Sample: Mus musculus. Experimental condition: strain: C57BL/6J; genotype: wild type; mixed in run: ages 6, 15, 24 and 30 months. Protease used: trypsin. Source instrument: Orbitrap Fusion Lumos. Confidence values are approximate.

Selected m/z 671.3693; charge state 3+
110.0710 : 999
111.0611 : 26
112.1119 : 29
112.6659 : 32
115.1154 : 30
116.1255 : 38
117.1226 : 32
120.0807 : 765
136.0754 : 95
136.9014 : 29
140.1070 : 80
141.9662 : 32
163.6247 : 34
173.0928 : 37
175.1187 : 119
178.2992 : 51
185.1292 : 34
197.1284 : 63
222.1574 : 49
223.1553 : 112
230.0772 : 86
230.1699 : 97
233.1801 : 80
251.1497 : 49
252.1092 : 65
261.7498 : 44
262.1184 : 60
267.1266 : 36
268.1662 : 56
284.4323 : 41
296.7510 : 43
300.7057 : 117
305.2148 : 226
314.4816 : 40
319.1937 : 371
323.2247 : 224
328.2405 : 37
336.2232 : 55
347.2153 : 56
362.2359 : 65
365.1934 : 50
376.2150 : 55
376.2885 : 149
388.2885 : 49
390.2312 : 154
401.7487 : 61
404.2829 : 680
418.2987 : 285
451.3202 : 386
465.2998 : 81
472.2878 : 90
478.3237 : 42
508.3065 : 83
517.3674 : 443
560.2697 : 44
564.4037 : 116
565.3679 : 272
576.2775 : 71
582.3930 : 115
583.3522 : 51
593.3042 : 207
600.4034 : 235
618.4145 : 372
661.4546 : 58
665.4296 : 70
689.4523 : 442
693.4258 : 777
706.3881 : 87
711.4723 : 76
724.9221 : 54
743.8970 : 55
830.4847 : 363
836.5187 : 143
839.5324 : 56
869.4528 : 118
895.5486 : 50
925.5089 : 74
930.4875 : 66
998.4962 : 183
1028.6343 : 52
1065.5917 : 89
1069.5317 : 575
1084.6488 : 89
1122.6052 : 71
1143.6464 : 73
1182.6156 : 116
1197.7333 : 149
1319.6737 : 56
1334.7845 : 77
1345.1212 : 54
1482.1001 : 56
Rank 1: [TMTpro]-LFQHIAEYLPSYAR (confident)
Calculated monoisotopic mass: 2011.0852 Da; Matched intensity: 45%; Bonds covered: 10 of 13; Order not shown by the fragments: P10-A13
Peak annotations:
mz,ion
110.07,imm H
693.43,b3
120.08,imm F
1069.53,y9
830.48,b4
418.30,b1
565.37,b2
305.21,cleaved tag
593.30,y5
998.50,y8
175.12,y1
869.45,y7
1182.62,y10
223.16,int(HI-CO)
136.08,imm Y
472.29,b5 2+
706.39,y6
1143.65,b7
576.28,y5-NH3
665.43,a3
1319.67,y11
251.15,int(HI)
185.13,int(IA)